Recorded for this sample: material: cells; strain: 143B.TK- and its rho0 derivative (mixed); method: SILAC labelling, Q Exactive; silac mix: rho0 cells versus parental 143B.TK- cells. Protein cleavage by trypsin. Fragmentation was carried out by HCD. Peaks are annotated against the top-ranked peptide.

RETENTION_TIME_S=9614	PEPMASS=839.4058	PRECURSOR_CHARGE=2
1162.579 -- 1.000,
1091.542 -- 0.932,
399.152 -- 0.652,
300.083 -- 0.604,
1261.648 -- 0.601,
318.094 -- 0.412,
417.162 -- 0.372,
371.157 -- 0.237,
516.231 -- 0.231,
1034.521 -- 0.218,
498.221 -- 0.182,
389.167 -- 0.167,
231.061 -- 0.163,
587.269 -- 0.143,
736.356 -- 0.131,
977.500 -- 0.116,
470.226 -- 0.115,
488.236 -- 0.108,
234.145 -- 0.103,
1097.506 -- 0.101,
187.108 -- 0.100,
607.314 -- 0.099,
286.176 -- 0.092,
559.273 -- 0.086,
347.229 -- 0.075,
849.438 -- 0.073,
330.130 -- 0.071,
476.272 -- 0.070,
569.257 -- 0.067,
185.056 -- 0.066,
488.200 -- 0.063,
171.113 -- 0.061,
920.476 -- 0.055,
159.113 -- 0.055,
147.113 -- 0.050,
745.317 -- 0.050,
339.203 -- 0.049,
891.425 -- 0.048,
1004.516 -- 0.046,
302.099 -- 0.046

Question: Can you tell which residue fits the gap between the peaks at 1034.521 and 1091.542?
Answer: The separation is 57.021, consistent with glycine (G) at residue mass 57.021.

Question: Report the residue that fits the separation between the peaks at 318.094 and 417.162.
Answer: Gap: 99.068 | Match: valine (V) | Residue mass: 99.068

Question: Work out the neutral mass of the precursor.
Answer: 1676.797 Da. Working: subtract the proton mass 1.00728 from the m/z, then multiply by 2.

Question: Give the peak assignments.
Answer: y1 +K at 147.11 | y2 +S at 234.15 | y3 +L at 347.23 | y4 +E at 476.27 | y5 +M at 607.31 | y6 +E at 736.36 | y7 +I at 849.44 | y8 +A at 920.48 | y9 +G at 977.50 | y10 +G at 1034.52 | y11 +G at 1091.54 | y12 +A at 1162.58 | y13 +V at 1261.65 | b2 +N(+0.98)D at 231.06 | b3 +S at 318.09 | b4 +V at 417.16 | b5 +V at 516.23 | b6 +A at 587.27 | b3-H2O at 300.08 | b4-H2O at 399.15 | b5-H2O at 498.22 | b6-H2O at 569.26 | a4 at 389.17 | a5 at 488.24 | a6 at 559.27 | int(SV-CO) at 159.11 | int(VA) at 171.11 | int(SV) at 187.11 | int(SVV) at 286.18

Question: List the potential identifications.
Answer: N(+0.98)DSVVAGGGAIEMELSK (confidence 0.99)

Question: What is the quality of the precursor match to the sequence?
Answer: Using the theoretical m/z of 839.4036, one obtains an error of +2.6 ppm.